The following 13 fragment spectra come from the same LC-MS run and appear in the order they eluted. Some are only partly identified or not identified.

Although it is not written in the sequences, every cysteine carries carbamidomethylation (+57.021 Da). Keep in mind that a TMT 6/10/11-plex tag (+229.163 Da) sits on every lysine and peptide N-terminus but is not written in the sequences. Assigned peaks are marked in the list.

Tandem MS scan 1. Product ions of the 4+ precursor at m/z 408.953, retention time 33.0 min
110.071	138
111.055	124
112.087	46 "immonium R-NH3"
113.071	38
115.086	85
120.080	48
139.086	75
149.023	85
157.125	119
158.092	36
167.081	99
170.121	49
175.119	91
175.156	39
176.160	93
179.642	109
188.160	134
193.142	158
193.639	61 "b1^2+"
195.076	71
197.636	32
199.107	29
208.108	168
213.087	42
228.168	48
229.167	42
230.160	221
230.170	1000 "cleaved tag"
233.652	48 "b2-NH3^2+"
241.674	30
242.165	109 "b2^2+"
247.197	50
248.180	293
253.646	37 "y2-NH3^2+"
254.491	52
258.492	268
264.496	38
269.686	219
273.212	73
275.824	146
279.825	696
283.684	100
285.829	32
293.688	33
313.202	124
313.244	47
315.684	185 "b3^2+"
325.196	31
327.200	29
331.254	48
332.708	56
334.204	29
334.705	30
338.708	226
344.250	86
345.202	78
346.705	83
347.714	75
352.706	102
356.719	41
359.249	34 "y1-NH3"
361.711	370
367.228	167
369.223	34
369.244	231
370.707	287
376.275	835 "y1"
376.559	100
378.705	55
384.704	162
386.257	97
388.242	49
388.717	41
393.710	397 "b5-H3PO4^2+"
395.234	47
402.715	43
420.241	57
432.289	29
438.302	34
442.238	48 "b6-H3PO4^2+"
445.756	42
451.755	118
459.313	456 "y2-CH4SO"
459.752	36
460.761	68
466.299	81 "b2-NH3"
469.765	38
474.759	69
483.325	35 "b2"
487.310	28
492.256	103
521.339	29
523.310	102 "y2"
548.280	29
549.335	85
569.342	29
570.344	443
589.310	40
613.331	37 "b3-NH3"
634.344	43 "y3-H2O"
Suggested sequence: RPM(ox)SS(ph)PEM(ox)K - moderate, 70%; or RPM(ox)S(ph)SPEM(ox)K - very weak, 25%
These differ only in where the modification sits.

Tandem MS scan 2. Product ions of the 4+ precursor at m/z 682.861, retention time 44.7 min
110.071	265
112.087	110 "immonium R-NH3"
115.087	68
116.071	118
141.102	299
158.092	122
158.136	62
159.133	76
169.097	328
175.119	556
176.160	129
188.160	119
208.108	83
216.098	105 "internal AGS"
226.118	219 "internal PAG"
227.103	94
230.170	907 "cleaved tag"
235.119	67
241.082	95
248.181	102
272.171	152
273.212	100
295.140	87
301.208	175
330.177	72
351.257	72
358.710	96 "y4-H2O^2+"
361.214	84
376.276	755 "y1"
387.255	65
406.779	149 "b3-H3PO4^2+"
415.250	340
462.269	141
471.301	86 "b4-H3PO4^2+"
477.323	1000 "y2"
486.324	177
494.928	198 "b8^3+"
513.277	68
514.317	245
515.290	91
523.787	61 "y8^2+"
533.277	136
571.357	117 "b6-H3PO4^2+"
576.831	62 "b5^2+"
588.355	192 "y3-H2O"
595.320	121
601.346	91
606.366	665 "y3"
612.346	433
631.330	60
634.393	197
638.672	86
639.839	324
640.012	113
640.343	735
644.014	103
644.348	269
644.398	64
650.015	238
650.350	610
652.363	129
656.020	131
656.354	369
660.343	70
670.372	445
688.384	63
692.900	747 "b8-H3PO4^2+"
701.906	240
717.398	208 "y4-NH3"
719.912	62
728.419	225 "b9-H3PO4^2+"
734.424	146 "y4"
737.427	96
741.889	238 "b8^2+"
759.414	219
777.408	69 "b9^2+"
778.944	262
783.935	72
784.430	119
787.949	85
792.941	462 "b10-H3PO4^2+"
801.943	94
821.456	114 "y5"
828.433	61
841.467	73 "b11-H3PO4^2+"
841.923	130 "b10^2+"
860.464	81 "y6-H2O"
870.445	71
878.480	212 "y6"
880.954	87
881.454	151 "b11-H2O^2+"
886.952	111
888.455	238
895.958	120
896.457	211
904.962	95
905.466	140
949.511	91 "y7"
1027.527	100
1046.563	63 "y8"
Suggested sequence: KRS(ph)ELSQDAEPAGSQETK - very strong, 99%
Residues the ladder does not order: K1-L5, S6-D8

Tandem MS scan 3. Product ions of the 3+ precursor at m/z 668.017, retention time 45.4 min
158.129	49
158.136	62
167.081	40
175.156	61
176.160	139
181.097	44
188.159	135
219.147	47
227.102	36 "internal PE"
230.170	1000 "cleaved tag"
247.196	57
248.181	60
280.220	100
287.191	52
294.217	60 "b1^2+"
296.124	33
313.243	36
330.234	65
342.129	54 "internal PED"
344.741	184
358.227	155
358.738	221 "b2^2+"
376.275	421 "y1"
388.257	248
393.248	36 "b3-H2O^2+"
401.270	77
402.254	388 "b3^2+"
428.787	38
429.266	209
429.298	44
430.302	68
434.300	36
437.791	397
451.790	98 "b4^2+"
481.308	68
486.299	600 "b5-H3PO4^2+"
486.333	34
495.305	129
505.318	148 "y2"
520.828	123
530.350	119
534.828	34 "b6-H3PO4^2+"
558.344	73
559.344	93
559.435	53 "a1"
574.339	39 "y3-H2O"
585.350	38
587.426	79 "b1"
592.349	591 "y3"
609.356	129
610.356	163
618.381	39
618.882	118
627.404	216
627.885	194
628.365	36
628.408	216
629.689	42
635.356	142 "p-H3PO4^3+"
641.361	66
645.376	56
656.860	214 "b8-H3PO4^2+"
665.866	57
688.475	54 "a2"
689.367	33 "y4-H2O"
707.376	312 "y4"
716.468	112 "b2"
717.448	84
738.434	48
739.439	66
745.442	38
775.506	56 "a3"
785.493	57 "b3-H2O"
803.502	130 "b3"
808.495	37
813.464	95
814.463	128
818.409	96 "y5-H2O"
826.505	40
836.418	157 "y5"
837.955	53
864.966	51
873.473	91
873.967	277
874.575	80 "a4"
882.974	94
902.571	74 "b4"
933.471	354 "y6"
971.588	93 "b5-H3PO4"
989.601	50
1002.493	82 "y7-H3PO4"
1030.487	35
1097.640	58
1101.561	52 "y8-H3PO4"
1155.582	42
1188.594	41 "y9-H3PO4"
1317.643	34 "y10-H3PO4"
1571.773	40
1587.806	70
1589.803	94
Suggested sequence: KESVS(ph)PEDSEK - very strong, 99%
Residues the ladder does not order: none

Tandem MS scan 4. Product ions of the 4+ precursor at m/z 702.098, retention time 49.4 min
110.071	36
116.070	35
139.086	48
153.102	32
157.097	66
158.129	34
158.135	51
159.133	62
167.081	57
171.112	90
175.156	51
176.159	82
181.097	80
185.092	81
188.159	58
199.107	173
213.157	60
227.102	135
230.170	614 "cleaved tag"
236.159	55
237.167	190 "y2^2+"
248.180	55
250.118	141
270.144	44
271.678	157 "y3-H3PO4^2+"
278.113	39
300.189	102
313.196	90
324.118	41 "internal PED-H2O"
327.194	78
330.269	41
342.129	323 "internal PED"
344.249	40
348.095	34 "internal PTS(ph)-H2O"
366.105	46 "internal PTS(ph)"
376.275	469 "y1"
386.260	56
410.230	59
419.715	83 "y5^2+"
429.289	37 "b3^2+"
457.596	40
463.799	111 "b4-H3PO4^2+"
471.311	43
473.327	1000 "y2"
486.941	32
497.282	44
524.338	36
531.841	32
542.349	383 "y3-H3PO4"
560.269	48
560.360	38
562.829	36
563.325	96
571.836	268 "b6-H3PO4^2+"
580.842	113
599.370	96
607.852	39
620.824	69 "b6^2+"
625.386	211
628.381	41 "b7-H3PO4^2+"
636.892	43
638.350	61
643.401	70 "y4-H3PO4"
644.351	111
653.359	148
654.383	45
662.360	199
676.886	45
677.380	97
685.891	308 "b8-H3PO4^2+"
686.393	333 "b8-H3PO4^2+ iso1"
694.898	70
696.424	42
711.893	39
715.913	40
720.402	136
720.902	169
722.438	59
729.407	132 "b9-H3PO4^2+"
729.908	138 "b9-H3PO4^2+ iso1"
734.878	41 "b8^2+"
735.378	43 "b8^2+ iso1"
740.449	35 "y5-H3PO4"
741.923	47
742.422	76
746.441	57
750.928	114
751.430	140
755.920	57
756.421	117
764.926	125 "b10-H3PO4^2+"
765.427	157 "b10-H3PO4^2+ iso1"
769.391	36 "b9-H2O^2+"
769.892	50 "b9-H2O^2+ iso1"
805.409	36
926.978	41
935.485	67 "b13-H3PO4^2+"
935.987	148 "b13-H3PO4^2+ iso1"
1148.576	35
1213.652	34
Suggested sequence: RKNS(ph)TDLDSAPEDPTS(ph)PK - strong, 90%; or RKNST(ph)DLDSAPEDPTS(ph)PK - very weak, 5%
These differ only in where the modification sits.
Residues the ladder does not order: R1-N3, S4-D6, L7-D8, S9-D13, P14-S16

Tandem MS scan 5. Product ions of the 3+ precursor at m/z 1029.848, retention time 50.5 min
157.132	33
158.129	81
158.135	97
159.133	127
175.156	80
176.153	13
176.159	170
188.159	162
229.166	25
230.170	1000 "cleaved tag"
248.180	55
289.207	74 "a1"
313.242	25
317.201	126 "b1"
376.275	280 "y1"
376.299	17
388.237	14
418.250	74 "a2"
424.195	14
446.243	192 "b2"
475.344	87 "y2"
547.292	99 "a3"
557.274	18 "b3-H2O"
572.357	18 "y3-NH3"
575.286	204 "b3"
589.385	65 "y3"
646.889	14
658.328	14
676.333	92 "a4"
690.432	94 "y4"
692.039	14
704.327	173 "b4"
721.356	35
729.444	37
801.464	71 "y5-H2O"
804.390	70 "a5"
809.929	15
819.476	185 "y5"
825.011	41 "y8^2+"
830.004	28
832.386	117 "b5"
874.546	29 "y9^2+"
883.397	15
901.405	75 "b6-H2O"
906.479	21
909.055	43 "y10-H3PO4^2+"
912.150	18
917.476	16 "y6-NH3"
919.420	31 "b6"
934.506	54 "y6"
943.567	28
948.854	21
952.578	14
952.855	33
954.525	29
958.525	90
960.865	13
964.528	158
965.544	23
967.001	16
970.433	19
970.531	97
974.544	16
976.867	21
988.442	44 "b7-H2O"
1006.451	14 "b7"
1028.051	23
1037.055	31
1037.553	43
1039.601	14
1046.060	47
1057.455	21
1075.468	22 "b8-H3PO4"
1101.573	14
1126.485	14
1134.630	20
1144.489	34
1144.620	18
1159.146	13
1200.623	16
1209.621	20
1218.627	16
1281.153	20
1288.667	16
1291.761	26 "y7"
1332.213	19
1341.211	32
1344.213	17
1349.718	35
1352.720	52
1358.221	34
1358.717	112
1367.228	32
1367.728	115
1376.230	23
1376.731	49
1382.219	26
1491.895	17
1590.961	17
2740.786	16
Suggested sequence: SEEEQSSS(ph)S(ph)VKKDETNVK - moderate, 65%; or SEEEQSS(ph)SS(ph)VKKDETNVK - very weak, 30%
These differ only in where the modification sits.

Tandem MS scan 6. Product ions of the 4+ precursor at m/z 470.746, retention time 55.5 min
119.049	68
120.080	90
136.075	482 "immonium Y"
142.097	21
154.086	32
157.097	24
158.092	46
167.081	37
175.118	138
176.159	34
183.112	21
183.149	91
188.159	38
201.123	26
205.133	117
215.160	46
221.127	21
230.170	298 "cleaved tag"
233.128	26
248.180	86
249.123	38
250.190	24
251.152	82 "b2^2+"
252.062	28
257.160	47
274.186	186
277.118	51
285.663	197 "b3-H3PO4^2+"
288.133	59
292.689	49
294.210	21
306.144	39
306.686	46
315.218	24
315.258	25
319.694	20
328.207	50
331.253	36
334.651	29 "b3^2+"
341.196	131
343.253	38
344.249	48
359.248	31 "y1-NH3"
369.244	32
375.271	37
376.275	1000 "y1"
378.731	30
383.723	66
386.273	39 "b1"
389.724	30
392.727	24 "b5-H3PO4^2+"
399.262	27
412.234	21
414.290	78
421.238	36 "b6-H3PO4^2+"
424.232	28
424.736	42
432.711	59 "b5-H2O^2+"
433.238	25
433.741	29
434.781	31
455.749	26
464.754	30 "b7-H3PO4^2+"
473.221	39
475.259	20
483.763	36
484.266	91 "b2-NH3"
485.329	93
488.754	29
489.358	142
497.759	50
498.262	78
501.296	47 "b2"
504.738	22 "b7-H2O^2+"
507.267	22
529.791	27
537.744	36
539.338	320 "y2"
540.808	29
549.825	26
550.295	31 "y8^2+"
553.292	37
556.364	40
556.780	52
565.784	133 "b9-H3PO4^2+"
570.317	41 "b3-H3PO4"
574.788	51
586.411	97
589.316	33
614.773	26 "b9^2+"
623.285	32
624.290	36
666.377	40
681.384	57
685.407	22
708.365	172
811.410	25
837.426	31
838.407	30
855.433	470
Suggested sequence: RDS(ph)LTGSSDLYK - very strong, 98%
Residues the ladder does not order: T5-D9

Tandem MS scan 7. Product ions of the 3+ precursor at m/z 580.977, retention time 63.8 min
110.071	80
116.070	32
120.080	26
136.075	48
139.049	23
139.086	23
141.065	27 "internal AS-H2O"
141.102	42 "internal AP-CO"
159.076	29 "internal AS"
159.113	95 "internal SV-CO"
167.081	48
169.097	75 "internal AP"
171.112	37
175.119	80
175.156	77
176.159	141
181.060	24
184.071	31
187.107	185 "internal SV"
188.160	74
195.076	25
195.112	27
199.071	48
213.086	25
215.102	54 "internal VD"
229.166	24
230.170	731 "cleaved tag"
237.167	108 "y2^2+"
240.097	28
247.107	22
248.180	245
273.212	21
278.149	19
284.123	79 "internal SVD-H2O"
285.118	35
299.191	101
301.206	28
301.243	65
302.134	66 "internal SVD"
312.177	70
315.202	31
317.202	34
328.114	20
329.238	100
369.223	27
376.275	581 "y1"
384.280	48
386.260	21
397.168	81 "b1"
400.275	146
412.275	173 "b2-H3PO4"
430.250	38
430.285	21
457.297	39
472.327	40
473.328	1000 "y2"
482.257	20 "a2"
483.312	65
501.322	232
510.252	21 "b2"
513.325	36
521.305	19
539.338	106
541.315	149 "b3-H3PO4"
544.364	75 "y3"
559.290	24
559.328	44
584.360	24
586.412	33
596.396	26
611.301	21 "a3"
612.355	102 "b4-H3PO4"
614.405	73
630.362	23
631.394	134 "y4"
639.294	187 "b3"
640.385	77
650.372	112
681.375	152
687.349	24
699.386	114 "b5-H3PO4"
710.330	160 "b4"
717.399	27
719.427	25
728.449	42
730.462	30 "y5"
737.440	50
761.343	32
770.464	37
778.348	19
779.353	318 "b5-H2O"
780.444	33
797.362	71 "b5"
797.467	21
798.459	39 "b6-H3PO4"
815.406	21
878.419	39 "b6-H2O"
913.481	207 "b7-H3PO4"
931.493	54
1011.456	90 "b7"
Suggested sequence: S(ph)IEASVDVSAPK - very strong, 99%
Residues the ladder does not order: V6-D7

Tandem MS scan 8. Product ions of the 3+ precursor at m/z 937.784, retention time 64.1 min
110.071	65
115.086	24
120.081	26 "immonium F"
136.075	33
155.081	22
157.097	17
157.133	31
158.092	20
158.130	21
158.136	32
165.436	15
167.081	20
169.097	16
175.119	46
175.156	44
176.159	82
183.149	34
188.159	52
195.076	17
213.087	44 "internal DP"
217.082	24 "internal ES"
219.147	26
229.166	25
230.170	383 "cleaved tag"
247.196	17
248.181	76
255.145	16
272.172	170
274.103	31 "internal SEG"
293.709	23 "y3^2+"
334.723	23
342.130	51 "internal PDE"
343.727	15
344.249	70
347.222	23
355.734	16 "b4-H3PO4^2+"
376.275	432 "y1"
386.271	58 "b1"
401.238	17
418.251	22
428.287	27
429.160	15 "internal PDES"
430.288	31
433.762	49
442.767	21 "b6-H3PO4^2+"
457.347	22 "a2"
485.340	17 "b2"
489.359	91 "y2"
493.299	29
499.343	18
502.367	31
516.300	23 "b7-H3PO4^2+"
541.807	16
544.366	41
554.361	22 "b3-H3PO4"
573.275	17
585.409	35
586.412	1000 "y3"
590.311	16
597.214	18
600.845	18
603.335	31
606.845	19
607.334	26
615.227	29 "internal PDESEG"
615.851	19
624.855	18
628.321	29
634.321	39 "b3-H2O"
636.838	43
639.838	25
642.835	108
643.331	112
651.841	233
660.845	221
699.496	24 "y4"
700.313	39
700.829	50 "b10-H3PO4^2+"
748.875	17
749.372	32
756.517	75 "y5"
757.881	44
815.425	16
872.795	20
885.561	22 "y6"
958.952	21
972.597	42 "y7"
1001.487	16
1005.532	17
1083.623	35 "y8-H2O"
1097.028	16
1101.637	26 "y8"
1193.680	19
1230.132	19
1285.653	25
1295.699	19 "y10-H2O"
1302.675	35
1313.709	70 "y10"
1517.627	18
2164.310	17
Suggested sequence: RVS(ph)RSSFSS(ph)DPDESEGIPLK - moderate, 65%; or RVS(ph)RSSFS(ph)SDPDESEGIPLK - very weak, 25%
These differ only in where the modification sits.

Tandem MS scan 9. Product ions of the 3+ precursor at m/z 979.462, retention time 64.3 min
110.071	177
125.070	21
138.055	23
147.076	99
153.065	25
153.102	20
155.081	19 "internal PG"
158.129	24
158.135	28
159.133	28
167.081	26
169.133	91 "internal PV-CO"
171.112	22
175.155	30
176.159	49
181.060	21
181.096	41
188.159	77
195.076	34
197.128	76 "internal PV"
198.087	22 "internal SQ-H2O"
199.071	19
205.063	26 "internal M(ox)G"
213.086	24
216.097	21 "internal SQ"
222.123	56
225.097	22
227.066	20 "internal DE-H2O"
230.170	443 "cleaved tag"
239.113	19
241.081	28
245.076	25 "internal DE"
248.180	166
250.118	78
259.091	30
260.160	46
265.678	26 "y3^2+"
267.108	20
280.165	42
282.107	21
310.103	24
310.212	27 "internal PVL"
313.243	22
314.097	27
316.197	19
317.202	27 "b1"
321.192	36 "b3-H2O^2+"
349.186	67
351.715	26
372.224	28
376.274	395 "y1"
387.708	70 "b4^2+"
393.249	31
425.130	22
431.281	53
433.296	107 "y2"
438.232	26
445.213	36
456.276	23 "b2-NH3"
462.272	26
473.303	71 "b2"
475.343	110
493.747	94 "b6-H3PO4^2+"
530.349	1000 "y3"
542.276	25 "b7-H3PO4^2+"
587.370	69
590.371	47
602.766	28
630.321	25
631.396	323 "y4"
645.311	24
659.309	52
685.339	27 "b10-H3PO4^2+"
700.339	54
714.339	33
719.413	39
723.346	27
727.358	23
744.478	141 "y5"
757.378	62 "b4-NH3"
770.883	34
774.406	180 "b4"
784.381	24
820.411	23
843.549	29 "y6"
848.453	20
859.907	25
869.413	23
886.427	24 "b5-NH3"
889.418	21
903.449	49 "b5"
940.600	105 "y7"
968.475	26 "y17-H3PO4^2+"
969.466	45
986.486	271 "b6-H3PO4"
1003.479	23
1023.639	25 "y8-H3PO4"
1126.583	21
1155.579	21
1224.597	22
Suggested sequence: SRWDET(ph)PASQM(ox)GGST(ph)PVLTPGK - moderate, 80%; or SRWDET(ph)PASQM(ox)GGS(ph)TPVLTPGK - very weak, 15%
These differ only in where the modification sits.

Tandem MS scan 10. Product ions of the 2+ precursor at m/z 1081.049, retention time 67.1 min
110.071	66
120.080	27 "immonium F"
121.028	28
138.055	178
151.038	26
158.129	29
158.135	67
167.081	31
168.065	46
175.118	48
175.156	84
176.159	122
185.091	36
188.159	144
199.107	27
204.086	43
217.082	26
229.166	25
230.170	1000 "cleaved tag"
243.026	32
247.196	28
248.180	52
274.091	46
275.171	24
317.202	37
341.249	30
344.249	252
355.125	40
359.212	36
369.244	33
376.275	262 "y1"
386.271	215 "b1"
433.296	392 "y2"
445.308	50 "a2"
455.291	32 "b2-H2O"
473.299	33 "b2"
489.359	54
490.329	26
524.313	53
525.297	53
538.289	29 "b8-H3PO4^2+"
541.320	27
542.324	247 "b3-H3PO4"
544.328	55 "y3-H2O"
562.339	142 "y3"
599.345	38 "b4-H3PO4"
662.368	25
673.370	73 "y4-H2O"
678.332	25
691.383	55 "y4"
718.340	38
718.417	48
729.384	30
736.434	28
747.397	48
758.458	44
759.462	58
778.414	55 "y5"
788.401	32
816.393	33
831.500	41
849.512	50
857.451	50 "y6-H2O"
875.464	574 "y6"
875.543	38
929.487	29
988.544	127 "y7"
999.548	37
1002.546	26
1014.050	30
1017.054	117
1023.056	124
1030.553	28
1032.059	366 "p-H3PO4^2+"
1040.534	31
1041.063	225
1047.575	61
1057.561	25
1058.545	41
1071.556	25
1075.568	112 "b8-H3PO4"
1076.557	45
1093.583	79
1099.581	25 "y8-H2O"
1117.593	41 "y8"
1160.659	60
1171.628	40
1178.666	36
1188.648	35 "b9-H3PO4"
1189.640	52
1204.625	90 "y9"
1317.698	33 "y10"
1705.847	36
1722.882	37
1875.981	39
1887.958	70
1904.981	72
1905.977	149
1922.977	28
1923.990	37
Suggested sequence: RSS(ph)GFISELPSEEGK - moderate, 80%; or RS(ph)SGFISELPSEEGK - very weak, 15%
These differ only in where the modification sits.

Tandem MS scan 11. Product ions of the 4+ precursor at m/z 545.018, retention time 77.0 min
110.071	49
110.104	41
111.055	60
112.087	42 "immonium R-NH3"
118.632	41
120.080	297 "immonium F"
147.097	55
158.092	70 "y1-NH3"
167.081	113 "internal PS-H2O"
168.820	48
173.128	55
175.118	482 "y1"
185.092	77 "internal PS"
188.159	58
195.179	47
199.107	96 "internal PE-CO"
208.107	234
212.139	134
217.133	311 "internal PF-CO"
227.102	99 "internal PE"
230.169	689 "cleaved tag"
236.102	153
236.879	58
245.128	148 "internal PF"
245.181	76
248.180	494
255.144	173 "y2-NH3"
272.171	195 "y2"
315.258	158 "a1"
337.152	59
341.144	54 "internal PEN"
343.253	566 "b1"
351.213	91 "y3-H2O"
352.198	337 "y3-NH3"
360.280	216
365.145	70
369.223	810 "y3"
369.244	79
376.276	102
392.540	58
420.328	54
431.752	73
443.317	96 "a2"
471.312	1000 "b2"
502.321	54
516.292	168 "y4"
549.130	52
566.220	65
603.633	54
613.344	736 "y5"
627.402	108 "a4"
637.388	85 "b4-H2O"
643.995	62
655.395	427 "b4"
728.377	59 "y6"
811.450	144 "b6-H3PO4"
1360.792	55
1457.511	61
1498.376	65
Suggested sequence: LQPSSS(ph)PENSLDPFPPR - moderate, 80%; or LQPSS(ph)SPENSLDPFPPR - very weak, 10%; or LQPSSSPENS(ph)LDPFPPR - very weak, 5%
These differ only in where the modification sits.

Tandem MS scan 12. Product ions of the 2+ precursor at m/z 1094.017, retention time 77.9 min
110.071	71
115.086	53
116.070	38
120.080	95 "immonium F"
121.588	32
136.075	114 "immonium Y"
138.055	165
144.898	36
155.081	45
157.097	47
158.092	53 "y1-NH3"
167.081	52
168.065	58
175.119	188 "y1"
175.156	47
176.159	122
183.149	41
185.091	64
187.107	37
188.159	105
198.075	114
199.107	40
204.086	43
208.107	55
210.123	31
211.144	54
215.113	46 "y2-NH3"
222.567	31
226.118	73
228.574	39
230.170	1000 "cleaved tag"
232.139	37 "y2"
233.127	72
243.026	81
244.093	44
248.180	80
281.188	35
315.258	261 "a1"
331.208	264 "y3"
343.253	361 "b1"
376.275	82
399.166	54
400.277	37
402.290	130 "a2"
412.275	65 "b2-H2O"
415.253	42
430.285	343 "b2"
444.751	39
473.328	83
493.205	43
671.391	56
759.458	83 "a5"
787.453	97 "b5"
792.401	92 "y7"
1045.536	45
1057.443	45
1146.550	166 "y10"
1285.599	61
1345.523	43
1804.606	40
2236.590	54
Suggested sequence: LSPPYSS(ph)PQEFAQDVGR - moderate, 80%; or LSPPYS(ph)SPQEFAQDVGR - very weak, 15%
These differ only in where the modification sits.

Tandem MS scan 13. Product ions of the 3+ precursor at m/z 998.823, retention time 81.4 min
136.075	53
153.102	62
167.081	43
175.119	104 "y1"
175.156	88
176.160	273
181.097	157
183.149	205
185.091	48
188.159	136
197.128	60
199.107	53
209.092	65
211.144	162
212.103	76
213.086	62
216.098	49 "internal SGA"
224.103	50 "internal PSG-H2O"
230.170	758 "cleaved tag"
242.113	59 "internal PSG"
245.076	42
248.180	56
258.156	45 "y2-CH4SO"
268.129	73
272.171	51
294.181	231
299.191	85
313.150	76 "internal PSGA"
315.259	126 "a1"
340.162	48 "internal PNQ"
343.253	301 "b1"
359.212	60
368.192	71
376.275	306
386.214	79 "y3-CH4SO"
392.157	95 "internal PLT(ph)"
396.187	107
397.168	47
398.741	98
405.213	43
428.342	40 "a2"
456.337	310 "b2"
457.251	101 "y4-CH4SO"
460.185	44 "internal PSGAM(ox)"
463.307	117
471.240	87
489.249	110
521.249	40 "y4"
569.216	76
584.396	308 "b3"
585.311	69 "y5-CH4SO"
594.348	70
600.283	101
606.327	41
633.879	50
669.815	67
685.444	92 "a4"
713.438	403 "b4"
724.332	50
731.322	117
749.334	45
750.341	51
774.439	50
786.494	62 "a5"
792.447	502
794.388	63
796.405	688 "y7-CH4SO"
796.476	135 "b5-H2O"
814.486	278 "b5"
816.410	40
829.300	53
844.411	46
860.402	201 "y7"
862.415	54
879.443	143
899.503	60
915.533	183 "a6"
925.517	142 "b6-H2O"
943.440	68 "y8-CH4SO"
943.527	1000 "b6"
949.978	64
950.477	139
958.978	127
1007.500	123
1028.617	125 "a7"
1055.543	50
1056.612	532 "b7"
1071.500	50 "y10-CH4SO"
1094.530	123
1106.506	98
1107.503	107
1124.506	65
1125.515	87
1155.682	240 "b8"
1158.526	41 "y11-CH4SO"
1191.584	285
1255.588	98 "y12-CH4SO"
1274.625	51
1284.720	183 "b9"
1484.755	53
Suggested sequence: LLQETELVEPLT(ph)PSGAM(ox)PNQAQM(ox)R - moderate, 65%; or LLQETELVEPLTPS(ph)GAM(ox)PNQAQM(ox)R - very weak, 35%
These differ only in where the modification sits.

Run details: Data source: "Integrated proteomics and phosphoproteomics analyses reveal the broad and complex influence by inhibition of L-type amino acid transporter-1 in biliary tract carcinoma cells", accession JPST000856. Taxon: Homo sapiens. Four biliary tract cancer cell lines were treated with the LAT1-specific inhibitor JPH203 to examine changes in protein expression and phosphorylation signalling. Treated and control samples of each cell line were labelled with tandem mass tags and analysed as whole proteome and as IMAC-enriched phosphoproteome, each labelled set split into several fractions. The protein sample was treated with trypsin for digestion. Instrument used: Q Exactive.